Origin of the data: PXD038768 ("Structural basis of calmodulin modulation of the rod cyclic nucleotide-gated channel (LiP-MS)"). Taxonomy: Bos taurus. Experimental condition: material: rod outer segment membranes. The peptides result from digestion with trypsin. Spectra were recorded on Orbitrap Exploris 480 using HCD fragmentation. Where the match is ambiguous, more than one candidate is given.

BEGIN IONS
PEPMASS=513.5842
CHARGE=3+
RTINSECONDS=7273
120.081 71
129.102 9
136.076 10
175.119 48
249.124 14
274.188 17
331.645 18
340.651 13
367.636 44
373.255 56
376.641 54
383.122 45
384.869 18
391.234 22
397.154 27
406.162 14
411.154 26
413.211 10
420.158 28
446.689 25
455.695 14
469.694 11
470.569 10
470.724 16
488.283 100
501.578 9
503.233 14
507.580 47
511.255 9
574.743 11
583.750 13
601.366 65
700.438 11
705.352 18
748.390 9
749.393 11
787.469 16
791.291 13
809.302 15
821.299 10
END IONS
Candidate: EGAELVDSVLDVVR and a calcium ion in place of two protons (+37.947 Da), position not fixed by the fragments
Conf.: very likely
Neutral mass: 1537.731 Da
Interpreted peaks:
175.12,y1
274.19,y2
373.26,y3
488.28,y4
601.37,y5
700.44,y6
787.47,y7
470.72,y8^2
705.35,y13^2
470.57,y13^3
511.26,y9-H2O^2
821.30,b8-H2O
507.58,p-H2O^3